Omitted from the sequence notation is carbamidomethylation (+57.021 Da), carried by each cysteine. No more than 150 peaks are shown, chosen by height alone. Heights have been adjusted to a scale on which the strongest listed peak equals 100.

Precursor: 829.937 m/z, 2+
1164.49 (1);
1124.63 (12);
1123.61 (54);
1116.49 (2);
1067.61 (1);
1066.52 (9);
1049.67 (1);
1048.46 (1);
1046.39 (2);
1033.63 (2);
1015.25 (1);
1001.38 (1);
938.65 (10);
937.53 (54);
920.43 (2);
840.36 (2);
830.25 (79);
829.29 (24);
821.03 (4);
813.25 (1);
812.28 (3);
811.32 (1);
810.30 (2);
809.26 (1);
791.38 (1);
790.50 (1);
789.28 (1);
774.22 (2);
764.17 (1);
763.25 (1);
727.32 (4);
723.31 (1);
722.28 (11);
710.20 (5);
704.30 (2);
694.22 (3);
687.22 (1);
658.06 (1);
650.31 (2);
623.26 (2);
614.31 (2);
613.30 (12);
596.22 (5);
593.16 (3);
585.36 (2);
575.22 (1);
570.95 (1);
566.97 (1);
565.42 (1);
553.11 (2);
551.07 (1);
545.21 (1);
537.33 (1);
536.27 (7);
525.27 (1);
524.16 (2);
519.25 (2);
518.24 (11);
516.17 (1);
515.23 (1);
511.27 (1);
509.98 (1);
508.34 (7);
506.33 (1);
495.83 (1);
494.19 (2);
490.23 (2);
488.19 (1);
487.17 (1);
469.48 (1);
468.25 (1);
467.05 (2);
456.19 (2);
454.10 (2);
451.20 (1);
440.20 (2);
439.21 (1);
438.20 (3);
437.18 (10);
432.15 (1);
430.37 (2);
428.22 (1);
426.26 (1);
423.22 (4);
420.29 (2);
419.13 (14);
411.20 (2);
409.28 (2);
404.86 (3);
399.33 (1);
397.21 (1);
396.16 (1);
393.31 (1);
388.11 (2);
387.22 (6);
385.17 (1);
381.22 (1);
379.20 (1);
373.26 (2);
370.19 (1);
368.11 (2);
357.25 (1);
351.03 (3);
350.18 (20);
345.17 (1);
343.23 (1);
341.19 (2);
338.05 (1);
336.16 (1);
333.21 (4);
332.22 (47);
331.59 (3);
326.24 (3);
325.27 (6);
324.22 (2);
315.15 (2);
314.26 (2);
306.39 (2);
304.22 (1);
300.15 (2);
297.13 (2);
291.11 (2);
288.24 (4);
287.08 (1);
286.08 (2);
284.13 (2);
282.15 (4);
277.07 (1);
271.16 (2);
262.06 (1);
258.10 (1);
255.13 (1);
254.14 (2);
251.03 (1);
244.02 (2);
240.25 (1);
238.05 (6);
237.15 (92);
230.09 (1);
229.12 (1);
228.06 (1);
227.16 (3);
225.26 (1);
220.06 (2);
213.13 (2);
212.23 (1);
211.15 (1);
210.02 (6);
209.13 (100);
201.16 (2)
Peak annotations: b2-NH3 = 213.13; b3-NH3 = 314.26; y3 = 423.22; y6 = 774.22; p-H2O^2+ = 821.03
Possible peptides: {"KTTVLDNISYTFEK": 0.65}
Observed mass: 1657.859 Da

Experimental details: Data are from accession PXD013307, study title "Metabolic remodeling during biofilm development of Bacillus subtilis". The sample analysed here came from Bacillus subtilis subsp. subtilis NCIB 3610 = ATCC 6051 = DSM 10. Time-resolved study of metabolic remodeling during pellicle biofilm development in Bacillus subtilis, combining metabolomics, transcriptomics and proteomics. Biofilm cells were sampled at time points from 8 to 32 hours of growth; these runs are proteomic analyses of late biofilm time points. Conditions of this sample: strain: NCIB 3610; material: pellicle biofilm cells; time: 28 h. Digestion of the proteins employed trypsin. How were the ions fragmented? By HCD. Fragment m/z values are accurate only to about 0.5.